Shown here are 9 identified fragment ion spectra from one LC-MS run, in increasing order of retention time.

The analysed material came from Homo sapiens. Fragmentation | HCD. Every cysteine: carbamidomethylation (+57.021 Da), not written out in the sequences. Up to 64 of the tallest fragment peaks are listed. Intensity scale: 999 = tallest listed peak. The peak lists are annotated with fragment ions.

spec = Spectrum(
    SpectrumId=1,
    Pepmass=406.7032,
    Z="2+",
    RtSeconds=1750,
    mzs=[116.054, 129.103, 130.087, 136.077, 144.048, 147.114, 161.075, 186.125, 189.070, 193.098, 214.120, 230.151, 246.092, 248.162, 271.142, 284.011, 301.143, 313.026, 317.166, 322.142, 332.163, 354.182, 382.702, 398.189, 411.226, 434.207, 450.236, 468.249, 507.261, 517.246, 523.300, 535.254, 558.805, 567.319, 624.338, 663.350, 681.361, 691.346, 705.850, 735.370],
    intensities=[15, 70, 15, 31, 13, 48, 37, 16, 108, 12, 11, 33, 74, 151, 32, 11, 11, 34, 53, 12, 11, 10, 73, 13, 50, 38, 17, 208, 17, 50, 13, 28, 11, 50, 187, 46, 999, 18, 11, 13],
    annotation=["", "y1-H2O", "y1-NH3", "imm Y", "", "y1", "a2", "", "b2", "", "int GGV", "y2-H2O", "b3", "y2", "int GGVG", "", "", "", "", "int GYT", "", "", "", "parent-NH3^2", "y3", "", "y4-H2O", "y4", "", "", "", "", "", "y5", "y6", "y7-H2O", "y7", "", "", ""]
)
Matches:
#1 MGGVGYTK [99%]
Molecular formula: C35H57N9O11S; Theoretical neutral mass: 811.3898 Da; Measured neutral mass: 811.392 Da; Order not shown by the fragments: none

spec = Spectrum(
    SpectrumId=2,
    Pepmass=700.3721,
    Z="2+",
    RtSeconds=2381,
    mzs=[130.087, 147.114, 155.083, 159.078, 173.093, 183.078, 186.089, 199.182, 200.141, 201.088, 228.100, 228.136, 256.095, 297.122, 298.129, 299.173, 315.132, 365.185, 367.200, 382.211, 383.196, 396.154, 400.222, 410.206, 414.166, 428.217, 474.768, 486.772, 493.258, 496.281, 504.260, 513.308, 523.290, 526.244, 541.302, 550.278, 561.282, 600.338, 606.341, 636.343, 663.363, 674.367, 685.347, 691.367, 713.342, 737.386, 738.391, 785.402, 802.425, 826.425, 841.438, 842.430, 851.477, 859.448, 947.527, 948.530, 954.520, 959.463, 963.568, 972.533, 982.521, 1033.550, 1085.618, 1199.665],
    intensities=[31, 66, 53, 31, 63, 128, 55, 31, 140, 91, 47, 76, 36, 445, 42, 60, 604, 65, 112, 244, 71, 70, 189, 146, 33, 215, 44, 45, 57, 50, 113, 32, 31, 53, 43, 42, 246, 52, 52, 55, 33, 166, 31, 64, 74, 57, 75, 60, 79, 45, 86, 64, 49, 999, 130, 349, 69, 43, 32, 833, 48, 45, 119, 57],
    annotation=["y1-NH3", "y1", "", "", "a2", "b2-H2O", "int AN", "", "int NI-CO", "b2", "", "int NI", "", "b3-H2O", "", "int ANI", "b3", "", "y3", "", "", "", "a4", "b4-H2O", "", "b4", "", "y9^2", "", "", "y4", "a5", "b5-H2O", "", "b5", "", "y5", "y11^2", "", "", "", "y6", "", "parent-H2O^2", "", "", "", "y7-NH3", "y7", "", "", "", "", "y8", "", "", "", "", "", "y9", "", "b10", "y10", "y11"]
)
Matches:
#1 EANILGQIGHGYK [99%]
Molecular formula: C62H98N18O19; Theoretical neutral mass: 1398.7256 Da; Measured neutral mass: 1398.730 Da; Order not shown by the fragments: E1-A2, G11-Y12

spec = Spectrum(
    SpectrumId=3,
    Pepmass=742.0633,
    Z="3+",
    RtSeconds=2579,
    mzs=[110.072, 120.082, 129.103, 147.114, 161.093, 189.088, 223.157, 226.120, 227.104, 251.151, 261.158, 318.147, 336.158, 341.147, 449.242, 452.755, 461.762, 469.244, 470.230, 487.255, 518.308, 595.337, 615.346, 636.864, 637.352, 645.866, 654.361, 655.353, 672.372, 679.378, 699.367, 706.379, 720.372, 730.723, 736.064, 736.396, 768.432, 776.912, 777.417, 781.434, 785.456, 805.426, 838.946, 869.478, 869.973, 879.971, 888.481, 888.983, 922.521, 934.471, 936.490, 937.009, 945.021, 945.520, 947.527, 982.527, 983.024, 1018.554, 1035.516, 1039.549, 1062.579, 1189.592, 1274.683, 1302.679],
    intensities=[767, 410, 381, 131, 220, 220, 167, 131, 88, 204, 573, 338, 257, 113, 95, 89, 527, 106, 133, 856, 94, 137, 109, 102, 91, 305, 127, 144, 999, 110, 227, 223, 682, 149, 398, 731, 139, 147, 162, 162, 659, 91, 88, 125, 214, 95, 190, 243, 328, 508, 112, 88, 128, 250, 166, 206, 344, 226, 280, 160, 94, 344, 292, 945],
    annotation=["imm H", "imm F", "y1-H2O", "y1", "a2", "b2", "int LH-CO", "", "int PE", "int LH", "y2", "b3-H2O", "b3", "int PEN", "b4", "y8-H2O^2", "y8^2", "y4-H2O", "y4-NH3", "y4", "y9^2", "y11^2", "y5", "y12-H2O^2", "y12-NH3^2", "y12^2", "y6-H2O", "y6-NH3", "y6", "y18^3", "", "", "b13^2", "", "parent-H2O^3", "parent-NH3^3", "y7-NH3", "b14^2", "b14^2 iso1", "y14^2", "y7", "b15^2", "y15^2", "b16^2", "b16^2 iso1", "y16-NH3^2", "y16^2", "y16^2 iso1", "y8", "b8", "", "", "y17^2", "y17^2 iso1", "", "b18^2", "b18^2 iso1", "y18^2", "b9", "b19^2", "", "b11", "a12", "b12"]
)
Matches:
#1 TSFLVDRDTPGLHIGKPENK [99%]
Molecular formula: C98H158N28O31; Theoretical neutral mass: 2223.1648 Da; Measured neutral mass: 2223.168 Da; Order not shown by the fragments: T1-S2, R7-D8, P10-G11, P17-E18

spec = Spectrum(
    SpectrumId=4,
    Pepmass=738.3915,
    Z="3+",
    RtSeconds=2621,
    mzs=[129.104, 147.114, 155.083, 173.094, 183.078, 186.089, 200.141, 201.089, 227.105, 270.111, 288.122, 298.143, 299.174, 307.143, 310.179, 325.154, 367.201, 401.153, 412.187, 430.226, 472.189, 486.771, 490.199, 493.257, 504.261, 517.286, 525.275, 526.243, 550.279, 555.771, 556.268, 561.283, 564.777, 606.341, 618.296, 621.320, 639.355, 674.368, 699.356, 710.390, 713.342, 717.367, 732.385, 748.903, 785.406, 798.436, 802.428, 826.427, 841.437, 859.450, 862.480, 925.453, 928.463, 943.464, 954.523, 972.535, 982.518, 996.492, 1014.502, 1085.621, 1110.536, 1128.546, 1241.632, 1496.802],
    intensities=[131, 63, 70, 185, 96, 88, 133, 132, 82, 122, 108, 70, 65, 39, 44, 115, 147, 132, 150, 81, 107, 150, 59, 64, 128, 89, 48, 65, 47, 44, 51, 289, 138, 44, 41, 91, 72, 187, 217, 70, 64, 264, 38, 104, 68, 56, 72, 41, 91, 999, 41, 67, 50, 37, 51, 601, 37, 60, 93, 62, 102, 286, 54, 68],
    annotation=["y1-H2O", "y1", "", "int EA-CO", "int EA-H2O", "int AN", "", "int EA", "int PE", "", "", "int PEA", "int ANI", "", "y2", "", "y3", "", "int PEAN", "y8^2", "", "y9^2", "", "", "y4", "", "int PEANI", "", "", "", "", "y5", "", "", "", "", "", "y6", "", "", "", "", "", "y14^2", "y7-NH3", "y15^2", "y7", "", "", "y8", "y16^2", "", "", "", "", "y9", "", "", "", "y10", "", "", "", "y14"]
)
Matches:
#1 FENVKVPEANILGQIGHGYK [90%]
Molecular formula: C101H157N27O29; Theoretical neutral mass: 2212.1641 Da; Measured neutral mass: 2212.153 Da; Order not shown by the fragments: F1-V4, P7-N10

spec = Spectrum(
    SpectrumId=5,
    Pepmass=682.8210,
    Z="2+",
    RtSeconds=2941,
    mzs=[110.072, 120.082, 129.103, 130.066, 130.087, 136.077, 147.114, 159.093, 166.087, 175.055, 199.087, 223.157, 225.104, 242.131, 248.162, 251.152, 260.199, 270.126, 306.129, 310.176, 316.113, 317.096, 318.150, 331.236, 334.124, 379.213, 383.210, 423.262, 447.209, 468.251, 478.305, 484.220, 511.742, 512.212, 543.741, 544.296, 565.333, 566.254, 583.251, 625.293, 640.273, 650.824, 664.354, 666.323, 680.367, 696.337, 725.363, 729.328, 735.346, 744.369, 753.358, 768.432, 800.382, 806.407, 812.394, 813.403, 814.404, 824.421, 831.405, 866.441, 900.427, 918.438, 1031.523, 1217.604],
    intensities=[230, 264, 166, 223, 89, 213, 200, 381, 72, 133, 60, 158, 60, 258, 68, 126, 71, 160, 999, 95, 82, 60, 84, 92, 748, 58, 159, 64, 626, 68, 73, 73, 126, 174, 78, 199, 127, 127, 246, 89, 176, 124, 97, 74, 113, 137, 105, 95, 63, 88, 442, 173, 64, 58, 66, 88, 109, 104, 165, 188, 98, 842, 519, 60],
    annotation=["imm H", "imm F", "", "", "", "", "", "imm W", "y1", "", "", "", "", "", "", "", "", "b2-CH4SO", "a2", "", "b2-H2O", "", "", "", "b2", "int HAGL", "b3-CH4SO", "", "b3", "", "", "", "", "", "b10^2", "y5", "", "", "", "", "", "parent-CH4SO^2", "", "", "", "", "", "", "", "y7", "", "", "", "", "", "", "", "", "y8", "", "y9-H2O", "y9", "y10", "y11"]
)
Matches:
#1 M(ox)WISSAEHAGLF [99%]
Molecular formula: C62H89N15O18S; Theoretical neutral mass: 1363.6231 Da; Measured neutral mass: 1363.627 Da; Order not shown by the fragments: A6-E7, H8-G10

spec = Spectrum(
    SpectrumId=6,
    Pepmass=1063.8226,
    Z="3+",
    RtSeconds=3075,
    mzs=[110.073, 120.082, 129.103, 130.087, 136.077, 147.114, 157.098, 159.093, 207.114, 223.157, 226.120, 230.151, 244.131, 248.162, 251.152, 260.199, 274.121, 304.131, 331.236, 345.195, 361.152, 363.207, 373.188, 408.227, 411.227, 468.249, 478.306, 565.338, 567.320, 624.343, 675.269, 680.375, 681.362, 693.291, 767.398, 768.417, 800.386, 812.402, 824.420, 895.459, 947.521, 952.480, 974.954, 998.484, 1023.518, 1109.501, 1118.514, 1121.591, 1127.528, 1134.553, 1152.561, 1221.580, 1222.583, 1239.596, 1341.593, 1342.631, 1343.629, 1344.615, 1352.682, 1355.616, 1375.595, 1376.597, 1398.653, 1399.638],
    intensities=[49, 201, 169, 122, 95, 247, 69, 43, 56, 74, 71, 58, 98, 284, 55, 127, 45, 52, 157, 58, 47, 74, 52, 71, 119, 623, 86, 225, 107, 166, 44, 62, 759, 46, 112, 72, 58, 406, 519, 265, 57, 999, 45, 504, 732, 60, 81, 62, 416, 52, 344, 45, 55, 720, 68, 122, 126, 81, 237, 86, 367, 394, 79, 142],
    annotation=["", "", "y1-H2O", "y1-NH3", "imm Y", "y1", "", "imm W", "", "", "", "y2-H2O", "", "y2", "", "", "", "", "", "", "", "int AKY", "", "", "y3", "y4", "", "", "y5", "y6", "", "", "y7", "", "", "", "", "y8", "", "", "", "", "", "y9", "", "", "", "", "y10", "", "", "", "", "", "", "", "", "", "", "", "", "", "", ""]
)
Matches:
#1 (carb)-M(ox)AKYYASEIAGQTTSKCIEWMGGVGYTK [85%]
Molecular formula: C139H213N35O45S3; Theoretical neutral mass: 3188.4617 Da; Measured neutral mass: 3188.446 Da; Order not shown by the fragments: M1-I18

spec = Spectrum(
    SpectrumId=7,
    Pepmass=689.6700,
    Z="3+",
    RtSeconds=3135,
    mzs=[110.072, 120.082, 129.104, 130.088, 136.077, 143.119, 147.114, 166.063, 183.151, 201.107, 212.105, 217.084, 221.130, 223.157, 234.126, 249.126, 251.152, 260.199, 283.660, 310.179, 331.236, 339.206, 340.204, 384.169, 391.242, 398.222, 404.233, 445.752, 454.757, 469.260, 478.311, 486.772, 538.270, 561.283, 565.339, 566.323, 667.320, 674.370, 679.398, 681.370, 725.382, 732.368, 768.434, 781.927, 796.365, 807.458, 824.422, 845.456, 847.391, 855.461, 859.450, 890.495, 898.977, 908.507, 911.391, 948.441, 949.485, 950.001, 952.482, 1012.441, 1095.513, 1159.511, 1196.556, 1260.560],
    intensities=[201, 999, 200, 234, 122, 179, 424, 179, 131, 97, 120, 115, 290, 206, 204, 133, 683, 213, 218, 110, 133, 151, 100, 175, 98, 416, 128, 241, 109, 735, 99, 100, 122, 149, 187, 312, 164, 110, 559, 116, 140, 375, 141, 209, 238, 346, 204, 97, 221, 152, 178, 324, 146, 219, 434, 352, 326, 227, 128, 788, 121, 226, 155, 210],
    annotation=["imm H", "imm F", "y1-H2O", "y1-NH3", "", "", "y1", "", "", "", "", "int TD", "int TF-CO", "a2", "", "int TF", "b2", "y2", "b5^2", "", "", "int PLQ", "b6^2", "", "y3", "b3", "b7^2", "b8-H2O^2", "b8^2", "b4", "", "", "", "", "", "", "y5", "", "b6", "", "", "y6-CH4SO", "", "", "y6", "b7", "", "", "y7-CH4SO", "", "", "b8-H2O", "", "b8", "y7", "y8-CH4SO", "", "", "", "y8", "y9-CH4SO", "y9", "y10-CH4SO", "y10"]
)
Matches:
#1 IHFAPLQTFTDEEM(ox)MIK [95%]
#2 IHFAPLQTFTDEEMM(ox)IK [5%]
These differ only in where the modification sits.
Molecular formula: C93H143N21O28S2; Theoretical neutral mass: 2065.9853 Da; Measured neutral mass: 2065.988 Da; Order not shown by the fragments: I1-H2, E13-M14

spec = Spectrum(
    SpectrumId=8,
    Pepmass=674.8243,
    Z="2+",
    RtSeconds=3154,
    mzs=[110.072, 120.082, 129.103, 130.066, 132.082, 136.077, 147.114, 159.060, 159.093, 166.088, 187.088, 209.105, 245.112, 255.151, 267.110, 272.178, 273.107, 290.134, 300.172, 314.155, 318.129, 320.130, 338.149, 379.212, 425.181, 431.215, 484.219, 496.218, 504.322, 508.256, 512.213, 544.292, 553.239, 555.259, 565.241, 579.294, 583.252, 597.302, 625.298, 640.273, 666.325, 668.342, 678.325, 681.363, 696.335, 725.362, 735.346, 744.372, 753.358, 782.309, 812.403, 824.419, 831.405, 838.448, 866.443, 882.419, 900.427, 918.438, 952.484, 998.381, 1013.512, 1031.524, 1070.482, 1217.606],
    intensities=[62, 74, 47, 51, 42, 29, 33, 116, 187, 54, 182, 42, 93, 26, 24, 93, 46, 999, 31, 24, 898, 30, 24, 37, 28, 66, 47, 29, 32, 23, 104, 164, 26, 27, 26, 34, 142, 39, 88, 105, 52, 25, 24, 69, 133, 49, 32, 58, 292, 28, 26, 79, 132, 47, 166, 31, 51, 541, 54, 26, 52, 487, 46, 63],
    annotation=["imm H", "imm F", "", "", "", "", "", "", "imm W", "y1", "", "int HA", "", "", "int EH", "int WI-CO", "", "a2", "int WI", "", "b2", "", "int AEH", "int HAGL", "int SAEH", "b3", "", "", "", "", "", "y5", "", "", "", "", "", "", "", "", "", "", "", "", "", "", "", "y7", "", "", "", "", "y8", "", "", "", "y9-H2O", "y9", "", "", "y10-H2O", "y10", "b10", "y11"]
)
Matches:
#1 MWISSAEHAGLF [99%]
Molecular formula: C62H89N15O17S; Theoretical neutral mass: 1347.6282 Da; Measured neutral mass: 1347.634 Da; Order not shown by the fragments: A6-E7, H8-G10

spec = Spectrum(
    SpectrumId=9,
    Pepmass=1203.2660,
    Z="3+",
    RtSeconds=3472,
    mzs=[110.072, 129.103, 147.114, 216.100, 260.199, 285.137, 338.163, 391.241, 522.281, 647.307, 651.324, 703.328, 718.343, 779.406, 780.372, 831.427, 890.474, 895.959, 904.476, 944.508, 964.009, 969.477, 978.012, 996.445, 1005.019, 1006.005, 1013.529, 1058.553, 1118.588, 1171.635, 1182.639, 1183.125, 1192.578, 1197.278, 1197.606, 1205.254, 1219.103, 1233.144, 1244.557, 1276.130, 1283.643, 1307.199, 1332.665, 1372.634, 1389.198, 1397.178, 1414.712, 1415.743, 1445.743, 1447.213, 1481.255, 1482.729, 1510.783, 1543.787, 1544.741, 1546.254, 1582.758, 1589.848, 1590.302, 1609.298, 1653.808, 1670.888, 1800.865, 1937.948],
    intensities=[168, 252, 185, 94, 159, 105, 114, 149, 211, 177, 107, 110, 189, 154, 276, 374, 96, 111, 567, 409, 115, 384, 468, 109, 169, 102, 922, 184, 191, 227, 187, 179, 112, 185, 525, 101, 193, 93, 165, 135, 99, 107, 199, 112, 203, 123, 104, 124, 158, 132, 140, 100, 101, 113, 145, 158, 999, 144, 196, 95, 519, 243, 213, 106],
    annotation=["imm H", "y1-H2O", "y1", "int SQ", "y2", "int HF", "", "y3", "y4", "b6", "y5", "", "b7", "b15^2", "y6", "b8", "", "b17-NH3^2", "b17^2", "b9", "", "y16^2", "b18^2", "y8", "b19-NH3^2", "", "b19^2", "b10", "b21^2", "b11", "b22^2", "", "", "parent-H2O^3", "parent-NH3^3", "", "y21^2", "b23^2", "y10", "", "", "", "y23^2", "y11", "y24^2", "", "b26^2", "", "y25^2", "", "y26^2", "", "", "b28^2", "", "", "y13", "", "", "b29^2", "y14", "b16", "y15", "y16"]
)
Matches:
#1 KSSQSEALLNITNNGIHFAPLQTFTDEEMMIK [99%]
Molecular formula: C157H251N41O52S2; Theoretical neutral mass: 3606.7698 Da; Measured neutral mass: 3606.776 Da; Order not shown by the fragments: K1-E6, T12-G15, P20-L21, T25-D26